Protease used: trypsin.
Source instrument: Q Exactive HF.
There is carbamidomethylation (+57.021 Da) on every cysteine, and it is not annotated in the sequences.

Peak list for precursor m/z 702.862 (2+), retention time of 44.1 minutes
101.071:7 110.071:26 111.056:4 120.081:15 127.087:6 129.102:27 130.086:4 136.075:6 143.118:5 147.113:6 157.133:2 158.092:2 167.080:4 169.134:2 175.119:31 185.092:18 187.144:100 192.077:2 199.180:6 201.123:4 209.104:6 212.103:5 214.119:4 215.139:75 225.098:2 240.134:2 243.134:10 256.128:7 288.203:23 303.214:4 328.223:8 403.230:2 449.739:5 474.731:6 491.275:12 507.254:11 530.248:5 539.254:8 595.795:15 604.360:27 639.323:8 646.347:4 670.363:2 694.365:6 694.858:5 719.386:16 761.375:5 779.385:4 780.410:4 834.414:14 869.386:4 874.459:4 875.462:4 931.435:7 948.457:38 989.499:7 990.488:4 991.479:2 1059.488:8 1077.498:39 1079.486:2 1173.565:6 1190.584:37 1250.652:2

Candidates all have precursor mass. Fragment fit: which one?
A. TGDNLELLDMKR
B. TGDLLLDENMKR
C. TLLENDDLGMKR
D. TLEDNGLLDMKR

TLLENDDLGMKR, listed as C. Matching b and y ions: 2 for A, 2 for B, 14 for C and 5 for D.

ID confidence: high, 99%
Marked peaks:
- y1, 175.119
- y2, 303.214
- y4, 491.275
- y5, 604.360
- y6, 719.386
- y7, 834.414
- y8, 948.457
- y8^2, 474.731
- y9, 1077.498
- y9^2, 539.254
- y10, 1190.584
- y10^2, 595.795
- b2, 215.139
- b3, 328.223
- y1-NH3, 158.092
- y8-NH3, 931.435
- y9-H2O, 1059.488
- y9-H2O^2, 530.248
- y10-NH3, 1173.565
- a2, 187.144
- int(LE), 243.134